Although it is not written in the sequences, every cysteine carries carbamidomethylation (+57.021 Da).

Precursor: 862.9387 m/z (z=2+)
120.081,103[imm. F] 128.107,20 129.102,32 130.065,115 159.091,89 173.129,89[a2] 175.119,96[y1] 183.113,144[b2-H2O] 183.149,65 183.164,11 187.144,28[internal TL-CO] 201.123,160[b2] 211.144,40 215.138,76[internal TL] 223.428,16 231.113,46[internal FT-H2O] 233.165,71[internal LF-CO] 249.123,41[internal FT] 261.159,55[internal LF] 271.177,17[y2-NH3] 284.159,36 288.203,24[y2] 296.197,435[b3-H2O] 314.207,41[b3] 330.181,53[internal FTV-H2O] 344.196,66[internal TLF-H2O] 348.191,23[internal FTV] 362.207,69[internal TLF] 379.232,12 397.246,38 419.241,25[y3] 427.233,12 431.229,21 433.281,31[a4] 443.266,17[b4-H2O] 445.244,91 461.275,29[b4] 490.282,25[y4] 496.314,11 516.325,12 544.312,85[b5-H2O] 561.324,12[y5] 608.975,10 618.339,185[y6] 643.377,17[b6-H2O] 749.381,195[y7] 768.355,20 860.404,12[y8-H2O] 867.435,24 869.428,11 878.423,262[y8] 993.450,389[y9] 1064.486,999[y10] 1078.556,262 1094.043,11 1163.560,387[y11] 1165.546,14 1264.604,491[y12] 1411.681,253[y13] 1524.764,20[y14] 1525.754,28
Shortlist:
1. VTLFTVADEMGAAMIR [99%]
Monoisotopic mass: 1723.8637 Da; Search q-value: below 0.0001; Species: Nitrososphaera viennensis; Precursor neutral mass: 1723.863 Da; Order not fixed by the main ion series: V1-T2

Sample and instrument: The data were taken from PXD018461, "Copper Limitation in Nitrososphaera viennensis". The sample was prepared from Nitrososphaera viennensis EN76. For digestion, trypsin was used. What were the spectra measured on? Q Exactive Plus. Peaks come from MaxQuant's processed lists, in which most multiply charged fragments are given as 1+.